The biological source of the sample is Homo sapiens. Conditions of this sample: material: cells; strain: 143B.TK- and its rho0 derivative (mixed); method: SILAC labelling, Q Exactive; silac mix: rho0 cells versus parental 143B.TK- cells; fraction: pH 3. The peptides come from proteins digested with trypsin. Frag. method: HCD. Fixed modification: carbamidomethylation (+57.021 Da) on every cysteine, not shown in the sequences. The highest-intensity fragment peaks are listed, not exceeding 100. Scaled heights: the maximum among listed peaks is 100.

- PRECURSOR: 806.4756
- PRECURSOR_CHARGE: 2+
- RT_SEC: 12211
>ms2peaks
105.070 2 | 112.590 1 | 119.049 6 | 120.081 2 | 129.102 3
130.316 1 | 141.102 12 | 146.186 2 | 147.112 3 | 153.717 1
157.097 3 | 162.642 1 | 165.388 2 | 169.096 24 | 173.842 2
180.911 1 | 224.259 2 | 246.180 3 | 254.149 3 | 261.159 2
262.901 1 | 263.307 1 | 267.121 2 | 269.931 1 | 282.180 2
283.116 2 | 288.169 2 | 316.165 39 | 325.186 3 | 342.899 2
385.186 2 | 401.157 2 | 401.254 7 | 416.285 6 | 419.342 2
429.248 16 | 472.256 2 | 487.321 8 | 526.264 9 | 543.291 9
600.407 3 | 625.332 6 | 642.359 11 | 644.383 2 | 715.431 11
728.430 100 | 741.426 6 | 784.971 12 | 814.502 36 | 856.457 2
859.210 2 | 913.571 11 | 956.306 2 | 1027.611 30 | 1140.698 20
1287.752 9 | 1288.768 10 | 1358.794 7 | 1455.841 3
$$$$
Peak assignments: 147.112 y1+, 246.180 y2+, 416.285 y4+, 487.321 y5+, 600.407 y6+, 715.431 y7+, 814.502 y8+, 913.571 y9+, 1027.611 y10+, 1140.698 y11+, 1287.752 y12+, 644.383 y12++, 1358.794 y13+, 1455.841 y14+, 728.430 y14++, 157.097 b1+, 254.149 b2+, 325.186 b3+, 472.256 b4+, 129.102 a1+, 141.102 int(PA-CO), 169.096 int(PA), 261.159 int(FL), 316.165 int(PAF), 429.248 int(PAFL), 543.291 int(PAFLN), 642.359 int(PAFLNV), 120.081 immonium F
What it could be:
1. [Carbamyl]-IPAFLNVVDIAGLVK 99%
Cleavages seen: 13 of 14 | Protein match: Obg-like ATPase 1 (OLA1, Q9NTK5) | Protein positions: 84-98 | Taxon: Homo sapiens